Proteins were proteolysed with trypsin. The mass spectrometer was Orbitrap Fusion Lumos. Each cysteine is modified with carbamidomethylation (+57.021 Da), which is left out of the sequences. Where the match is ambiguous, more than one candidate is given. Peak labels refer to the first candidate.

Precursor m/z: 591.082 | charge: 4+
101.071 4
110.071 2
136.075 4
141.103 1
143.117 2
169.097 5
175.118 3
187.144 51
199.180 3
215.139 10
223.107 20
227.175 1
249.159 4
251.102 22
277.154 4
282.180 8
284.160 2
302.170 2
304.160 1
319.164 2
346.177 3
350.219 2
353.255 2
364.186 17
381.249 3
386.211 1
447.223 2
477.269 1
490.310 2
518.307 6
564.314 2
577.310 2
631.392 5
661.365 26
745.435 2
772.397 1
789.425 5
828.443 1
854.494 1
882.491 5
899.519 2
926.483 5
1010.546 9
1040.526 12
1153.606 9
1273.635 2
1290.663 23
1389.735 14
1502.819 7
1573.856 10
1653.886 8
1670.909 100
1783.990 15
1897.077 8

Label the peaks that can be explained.
| m/z | ion |
|---|---|
| 175.12 | y1+ +R |
| 304.16 | y2+ +E |
| 564.31 | y4+ +FL |
| 661.37 | y5+ +P |
| 789.43 | y6+ +Q |
| 926.48 | y7+ +H |
| 1040.53 | y8+ +N |
| 1153.61 | y9+ +I |
| 577.31 | y9++ |
| 1290.66 | y10+ +H |
| 1389.74 | y11+ +V |
| 1502.82 | y12+ +I |
| 1573.86 | y13+ +A |
| 1670.91 | y14+ +P |
| 1783.99 | y15+ +L |
| 1897.08 | y16+ +L |
| 215.14 | b2+ +TL |
| 302.17 | b3+ +S |
| 772.40 | y6-NH3+ |
| 386.21 | y6-H2O++ |
| 1273.64 | y10-NH3+ |
| 1653.89 | y14-NH3+ |
| 284.16 | b3-H2O+ |
| 447.22 | b4-H2O+ |
| 187.14 | a2+ |
| 141.10 | int(PA-CO) |
| 169.10 | int(PA) |
| 199.18 | int(LL-CO) |
| 223.11 | int(SY-CO) |
| 227.18 | int(LL) |
| 249.16 | int(YL-CO) |
| 251.10 | int(SY) |
| 277.15 | int(YL) |
| 282.18 | int(LPA) |
| 346.18 | int(LSY-H2O) |
| 350.22 | int(IVH) |
| 364.19 | int(LSY) |
| 381.25 | int(PAIV) |
| 477.27 | int(LSYL) |
| 518.31 | int(PAIVH) |
| 631.39 | int(PAIVHI) |
| 101.07 | immonium Q |
| 110.07 | immonium H |
| 136.08 | immonium Y |

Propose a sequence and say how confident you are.
TLSYLLPAIVHINHQPFLER
Assignment confidence: 0.99